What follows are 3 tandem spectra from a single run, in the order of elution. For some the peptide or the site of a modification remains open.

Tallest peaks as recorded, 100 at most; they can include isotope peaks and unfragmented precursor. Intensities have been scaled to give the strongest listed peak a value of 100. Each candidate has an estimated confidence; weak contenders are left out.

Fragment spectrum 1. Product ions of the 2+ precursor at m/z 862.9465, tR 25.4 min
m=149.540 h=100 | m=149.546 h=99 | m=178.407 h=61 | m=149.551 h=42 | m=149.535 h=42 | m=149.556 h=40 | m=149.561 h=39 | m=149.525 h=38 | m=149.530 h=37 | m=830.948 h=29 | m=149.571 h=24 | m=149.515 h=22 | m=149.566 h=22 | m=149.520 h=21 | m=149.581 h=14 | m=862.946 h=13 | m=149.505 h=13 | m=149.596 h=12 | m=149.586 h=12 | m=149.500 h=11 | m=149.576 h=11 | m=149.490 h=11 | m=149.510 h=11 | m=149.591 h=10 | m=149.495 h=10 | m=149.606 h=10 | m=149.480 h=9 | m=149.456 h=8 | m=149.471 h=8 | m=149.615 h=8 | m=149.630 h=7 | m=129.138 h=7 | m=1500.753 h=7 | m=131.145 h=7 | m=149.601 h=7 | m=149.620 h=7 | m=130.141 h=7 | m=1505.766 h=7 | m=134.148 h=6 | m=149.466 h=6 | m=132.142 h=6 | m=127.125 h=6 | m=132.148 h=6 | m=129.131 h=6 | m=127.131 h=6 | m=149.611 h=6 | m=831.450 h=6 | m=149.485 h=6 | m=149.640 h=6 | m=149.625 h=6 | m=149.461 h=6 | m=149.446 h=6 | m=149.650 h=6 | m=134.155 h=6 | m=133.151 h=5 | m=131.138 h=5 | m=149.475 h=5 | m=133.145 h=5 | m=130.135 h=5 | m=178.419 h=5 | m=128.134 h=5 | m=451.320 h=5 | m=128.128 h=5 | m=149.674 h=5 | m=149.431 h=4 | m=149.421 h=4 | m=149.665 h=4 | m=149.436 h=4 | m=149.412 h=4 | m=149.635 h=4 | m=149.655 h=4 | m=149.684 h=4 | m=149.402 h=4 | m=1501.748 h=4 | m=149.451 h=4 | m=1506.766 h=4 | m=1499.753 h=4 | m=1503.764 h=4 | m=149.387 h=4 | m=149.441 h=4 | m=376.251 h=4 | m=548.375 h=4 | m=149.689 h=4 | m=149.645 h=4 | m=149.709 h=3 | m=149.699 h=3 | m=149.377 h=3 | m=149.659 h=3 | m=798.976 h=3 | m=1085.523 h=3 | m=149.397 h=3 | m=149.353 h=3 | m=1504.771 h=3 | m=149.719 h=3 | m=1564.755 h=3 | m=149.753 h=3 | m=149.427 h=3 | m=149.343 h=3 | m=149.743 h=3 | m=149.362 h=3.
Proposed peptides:
1) [+304.2071]-ATVM[+15.9949]FEC[+57.0215]DK[+304.2071], medium
Peaks accounted for: 127.125 tag reporter, 127.131 tag reporter, 128.128 tag reporter, 128.134 tag reporter, 129.131 tag reporter, 129.138 tag reporter, 130.135 tag reporter, 130.141 tag reporter, 131.138 tag reporter, 131.145 tag reporter, 132.142 tag reporter, 132.148 tag reporter, 133.145 tag reporter, 133.151 tag reporter, 134.148 tag reporter, 134.155 tag reporter, 376.251 b1+, 451.320 y1+, 548.375 a3+, 830.948 precursor-CH4SO++, 831.450 precursor-CH4SO++ isotope, 862.946 precursor++, 1085.523 y6-CH4SO+

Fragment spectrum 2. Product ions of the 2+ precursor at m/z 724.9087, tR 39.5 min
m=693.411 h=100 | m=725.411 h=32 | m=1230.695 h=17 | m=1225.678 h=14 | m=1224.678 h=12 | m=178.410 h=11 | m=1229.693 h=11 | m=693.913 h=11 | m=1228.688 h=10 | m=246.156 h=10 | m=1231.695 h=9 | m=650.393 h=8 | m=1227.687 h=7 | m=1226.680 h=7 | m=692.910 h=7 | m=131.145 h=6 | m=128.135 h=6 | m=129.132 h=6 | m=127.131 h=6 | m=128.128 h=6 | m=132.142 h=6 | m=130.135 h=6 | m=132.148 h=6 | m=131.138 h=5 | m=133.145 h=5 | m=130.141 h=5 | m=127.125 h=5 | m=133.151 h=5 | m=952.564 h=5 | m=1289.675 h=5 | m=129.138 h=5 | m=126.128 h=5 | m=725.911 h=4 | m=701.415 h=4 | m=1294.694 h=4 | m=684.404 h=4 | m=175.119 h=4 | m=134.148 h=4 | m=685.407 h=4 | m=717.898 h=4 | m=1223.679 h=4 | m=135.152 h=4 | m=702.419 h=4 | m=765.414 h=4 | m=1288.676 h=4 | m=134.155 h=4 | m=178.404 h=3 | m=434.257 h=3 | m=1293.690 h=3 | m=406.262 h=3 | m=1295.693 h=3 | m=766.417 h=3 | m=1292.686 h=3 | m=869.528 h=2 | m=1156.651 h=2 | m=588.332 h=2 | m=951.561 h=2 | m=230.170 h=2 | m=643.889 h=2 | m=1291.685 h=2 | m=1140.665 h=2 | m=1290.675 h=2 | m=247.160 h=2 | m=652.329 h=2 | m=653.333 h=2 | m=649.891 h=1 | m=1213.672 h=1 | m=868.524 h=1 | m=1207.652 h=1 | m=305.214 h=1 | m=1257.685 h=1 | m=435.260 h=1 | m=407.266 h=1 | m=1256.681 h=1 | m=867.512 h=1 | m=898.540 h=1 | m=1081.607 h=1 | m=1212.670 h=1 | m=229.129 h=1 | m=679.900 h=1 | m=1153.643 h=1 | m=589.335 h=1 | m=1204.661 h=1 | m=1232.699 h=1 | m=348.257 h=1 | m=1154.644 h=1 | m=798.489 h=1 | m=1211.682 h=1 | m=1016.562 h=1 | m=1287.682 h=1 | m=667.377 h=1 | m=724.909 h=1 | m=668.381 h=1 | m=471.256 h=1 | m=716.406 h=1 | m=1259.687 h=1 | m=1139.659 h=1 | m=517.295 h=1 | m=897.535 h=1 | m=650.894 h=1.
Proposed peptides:
1) [+304.2071]-EM[+15.9949]AIPVLEAR, fairly high
Modifications: a TMTpro tag on the N-terminus and oxidation on M2 | Protein's organism: Homo sapiens | Residues whose order the peaks leave open: P5-E8
Peaks accounted for: 126.128 tag reporter, 127.125 tag reporter, 127.131 tag reporter, 128.128 tag reporter, 128.135 tag reporter, 129.132 tag reporter, 129.138 tag reporter, 130.135 tag reporter, 130.141 tag reporter, 131.138 tag reporter, 131.145 tag reporter, 132.142 tag reporter, 132.148 tag reporter, 133.145 tag reporter, 133.151 tag reporter, 134.148 tag reporter, 134.155 tag reporter, 135.152 tag reporter, 175.119 y1+, 229.129 y2-NH3+, 246.156 y2+, 247.160 y2+ isotope, 305.214 cleaved tag, 406.262 a1+, 407.266 a1+ isotope, 434.257 b1+, 435.260 b1+ isotope, 471.256 y4-NH3+, 517.295 b2-CH4SO+, 588.332 b3-CH4SO+, 589.335 b3-CH4SO+ isotope, 652.329 b3+, 667.377 y6-NH3+, 684.404 y6+, 692.910 precursor-CH4SO++, 701.415 b4-CH4SO+, 702.419 b4-CH4SO+ isotope, 724.909 precursor++, 765.414 b4+, 766.417 b4+ isotope, 868.524 y8+, 897.535 b6-CH4SO+, 951.561 y9-CH4SO+, 1139.659 b8-CH4SO+, 1256.681 b9-H2O+, 1257.685 b9-H2O+ isotope

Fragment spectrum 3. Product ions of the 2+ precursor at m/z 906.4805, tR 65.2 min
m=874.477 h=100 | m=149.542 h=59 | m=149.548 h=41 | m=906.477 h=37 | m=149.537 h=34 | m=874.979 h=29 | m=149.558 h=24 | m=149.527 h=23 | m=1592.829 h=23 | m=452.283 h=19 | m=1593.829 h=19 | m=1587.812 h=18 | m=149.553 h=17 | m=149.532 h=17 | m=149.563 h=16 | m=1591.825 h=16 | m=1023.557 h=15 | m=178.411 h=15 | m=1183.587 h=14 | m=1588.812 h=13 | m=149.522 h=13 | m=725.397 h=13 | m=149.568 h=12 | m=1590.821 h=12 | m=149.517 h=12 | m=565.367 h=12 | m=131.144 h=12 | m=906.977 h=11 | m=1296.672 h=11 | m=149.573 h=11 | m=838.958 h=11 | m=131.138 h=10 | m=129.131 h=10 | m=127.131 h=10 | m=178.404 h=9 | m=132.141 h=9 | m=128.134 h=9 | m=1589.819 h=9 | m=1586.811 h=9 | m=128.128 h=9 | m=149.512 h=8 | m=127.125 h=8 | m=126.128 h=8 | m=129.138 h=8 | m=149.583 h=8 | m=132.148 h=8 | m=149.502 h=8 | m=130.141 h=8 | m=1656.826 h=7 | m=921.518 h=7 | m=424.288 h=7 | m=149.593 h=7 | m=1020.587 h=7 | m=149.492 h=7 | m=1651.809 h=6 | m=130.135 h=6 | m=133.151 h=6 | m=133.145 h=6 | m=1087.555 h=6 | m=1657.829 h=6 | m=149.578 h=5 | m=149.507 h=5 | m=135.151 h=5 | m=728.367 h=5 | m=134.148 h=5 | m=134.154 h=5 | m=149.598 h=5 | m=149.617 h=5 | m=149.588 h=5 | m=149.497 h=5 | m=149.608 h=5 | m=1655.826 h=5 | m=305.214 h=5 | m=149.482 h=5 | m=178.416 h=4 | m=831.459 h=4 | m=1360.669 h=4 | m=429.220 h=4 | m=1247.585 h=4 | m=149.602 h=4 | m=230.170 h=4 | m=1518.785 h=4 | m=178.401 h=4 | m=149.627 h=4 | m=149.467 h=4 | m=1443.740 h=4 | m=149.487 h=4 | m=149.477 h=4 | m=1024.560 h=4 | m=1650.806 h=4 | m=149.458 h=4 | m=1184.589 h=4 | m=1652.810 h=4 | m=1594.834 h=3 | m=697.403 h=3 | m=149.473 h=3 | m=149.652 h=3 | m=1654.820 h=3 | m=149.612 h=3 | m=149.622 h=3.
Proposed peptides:
1) [+304.2071]-FIC[+57.0215]PVVGLEM[+15.9949]NGR, fairly high
Modifications: a TMTpro tag on the N-terminus, carbamidomethylation on C3 and oxidation on M10 | Protein's organism: Homo sapiens | Residues whose order the peaks leave open: P4-V5, G7-R13
Peaks accounted for: 126.128 tag reporter, 127.125 tag reporter, 127.131 tag reporter, 128.128 tag reporter, 128.134 tag reporter, 129.131 tag reporter, 129.138 tag reporter, 130.135 tag reporter, 130.141 tag reporter, 131.138 tag reporter, 131.144 tag reporter, 132.141 tag reporter, 132.148 tag reporter, 133.145 tag reporter, 133.151 tag reporter, 134.148 tag reporter, 134.154 tag reporter, 135.151 tag reporter, 305.214 cleaved tag, 424.288 a1+, 429.220 y4-CH4SO+, 452.283 b1+, 565.367 b2+, 697.403 a3+, 725.397 b3+, 728.367 y7-CH4SO+, 874.477 precursor-CH4SO++, 874.979 precursor-CH4SO++ isotope, 906.477 precursor++, 906.977 precursor++ isotope, 921.518 b5+, 1020.587 b6+, 1023.557 y10-CH4SO+, 1024.560 y10-CH4SO+ isotope, 1087.555 y10+, 1183.587 y11-CH4SO+, 1184.589 y11-CH4SO+ isotope, 1247.585 y11+, 1296.672 y12-CH4SO+, 1360.669 y12+

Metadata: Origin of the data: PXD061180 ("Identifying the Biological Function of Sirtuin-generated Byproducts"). Sample origin: Homo sapiens. Conditions of this sample: strain: HCT116; material: cell lysate; extract: soluble fraction after 48-58 °C heat gradient; multiplexed treatments: water control, O-acetyl-ADP-ribose, ADP-ribose, nicotinamide, NAD, AMP (1 mM each). Protease used: trypsin. MS/MS on Orbitrap Fusion Lumos, fragmentation by HCD.